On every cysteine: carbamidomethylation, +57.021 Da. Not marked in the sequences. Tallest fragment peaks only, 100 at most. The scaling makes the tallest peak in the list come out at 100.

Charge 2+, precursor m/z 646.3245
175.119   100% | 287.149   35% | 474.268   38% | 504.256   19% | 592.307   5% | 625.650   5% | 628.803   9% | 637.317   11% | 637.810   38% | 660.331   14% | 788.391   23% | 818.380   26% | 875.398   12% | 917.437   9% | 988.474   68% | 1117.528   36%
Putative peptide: FRAEQGEGLER
Confidence: confident, 99%
Could also be: none found
PTMs: none; Calculated monoisotopic mass: 1290.6317 Da; Bonds covered: 6 of 10; Measured neutral mass: 1290.634 Da
Fragment ions:
175.119,y1
637.810,precursor-NH3 2+
474.268,y4
1117.528,b10
287.149,b2-NH3
818.380,b7
788.391,y7
504.256,b4
660.331,y6
875.398,b8
637.317,precursor-H2O 2+
917.437,y8

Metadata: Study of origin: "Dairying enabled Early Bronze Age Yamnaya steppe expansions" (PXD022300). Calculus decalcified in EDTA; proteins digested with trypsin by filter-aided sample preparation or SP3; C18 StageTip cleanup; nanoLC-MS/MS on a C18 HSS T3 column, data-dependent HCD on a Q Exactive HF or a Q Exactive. Experimental condition: organism: Homo sapiens; material: dental calculus (ancient). Protein cleavage by trypsin. MS used: Q Exactive HF.